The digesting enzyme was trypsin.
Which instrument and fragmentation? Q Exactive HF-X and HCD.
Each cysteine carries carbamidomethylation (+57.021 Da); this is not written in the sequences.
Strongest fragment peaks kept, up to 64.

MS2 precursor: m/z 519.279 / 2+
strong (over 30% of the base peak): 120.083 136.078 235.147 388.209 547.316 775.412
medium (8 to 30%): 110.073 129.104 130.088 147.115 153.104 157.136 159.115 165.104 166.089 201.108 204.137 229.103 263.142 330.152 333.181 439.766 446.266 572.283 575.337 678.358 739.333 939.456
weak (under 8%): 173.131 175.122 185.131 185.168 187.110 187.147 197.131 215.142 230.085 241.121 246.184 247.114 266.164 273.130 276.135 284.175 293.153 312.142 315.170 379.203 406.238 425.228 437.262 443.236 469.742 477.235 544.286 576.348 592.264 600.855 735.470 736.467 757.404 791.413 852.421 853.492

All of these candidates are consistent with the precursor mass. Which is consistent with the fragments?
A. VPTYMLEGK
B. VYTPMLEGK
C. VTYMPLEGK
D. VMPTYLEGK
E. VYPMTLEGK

Answer: E (VYPMTLEGK).

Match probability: 99%
Assigned peaks:
147.115	y1
204.137	y2
333.181	y3
446.266	y4
547.316	y5
678.358	y6
775.412	y7
388.209	y7 2+
469.742	y8 2+
263.142	b2
129.104	y1-H2O
130.088	y1-NH3
187.110	y2-NH3
315.170	y3-H2O
757.404	y7-H2O
379.203	y7-H2O 2+
235.147	a2
187.147	internal-TL-CO
197.131	internal-TL-H2O
201.108	internal-PM-CO
215.142	internal-TL
229.103	internal-PM
312.142	internal-PMT-H2O
330.152	internal-PMT
443.236	internal-PMTL
572.283	internal-PMTLE
136.078	immonium Y
Probably mixed in: VSLFDSNEK (2+, m/z 519.76): y4 477.235, y5 592.264, y6 739.333, y7 852.421, y8 939.456